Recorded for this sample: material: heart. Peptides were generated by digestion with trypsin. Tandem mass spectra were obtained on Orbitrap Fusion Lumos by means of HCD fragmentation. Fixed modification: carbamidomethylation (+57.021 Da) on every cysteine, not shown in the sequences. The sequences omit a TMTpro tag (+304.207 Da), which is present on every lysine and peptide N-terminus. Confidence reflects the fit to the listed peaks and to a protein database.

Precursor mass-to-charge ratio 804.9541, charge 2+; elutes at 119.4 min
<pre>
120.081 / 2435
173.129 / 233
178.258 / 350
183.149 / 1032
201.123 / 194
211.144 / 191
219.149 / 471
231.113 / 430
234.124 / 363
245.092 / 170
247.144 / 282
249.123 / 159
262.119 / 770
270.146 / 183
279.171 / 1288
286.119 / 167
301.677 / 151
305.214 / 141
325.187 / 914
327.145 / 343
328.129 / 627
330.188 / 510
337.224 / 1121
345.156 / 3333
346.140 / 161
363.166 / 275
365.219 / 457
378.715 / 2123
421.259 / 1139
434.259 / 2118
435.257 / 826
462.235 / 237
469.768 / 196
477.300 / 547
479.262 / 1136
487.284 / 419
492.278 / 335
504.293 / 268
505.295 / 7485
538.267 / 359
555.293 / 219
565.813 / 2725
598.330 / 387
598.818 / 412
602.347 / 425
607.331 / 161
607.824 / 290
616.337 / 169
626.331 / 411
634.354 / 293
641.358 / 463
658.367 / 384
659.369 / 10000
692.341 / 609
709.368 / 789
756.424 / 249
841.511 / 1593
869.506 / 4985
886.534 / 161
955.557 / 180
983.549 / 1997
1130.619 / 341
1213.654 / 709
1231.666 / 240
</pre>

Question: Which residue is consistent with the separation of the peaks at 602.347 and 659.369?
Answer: Gap: 57.022 | Match: glycine (G) | Residue mass: 57.021

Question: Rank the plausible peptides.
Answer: EAPGPINFTVFL
Match confidence: 99%

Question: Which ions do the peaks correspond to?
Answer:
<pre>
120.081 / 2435 immonium F
173.129 / 233 int. TV-CO
178.258 / 350 none
183.149 / 1032 int. PI-CO
201.123 / 194 int. TV
211.144 / 191 int. PI
219.149 / 471 int. VF-CO
231.113 / 430 int. FT-H2O
234.124 / 363 int. NF-CO
245.092 / 170 none
247.144 / 282 int. VF
249.123 / 159 int. FT
262.119 / 770 int. NF
270.146 / 183 none
279.171 / 1288 y2
286.119 / 167 none
301.677 / 151 none
305.214 / 141 cleaved tag
325.187 / 914 int. PIN
327.145 / 343 none
328.129 / 627 none
330.188 / 510 none
337.224 / 1121 none
345.156 / 3333 int. NFT-H2O
346.140 / 161 none
363.166 / 275 int. NFT
365.219 / 457 int. PGPI
378.715 / 2123 none
421.259 / 1139 none
434.259 / 2118 b1
435.257 / 826 none
462.235 / 237 int. NFTV
469.768 / 196 none
477.300 / 547 a2
479.262 / 1136 int. PGPIN
487.284 / 419 b2-H2O
492.278 / 335 none
504.293 / 268 none
505.295 / 7485 b2
538.267 / 359 none
555.293 / 219 none
565.813 / 2725 none
598.330 / 387 none
598.818 / 412 none
602.347 / 425 b3
607.331 / 161 none
607.824 / 290 none
616.337 / 169 none
626.331 / 411 int. PGPINF
634.354 / 293 none
641.358 / 463 b4-H2O
658.367 / 384 none
659.369 / 10000 b4
692.341 / 609 none
709.368 / 789 none
756.424 / 249 b5
841.511 / 1593 a6
869.506 / 4985 b6
886.534 / 161 none
955.557 / 180 a7
983.549 / 1997 b7
1130.619 / 341 b8
1213.654 / 709 b9-H2O
1231.666 / 240 b9
</pre>

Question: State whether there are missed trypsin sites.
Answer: The peptide contains none.

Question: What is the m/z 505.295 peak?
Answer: The annotation at m/z 505.295 is b2, which stands for the first 2 residues (EA), charge 1+.

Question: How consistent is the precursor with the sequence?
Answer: theoretical_mz=804.9515; error=+3.3 ppm.

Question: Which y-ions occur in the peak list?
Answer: y2.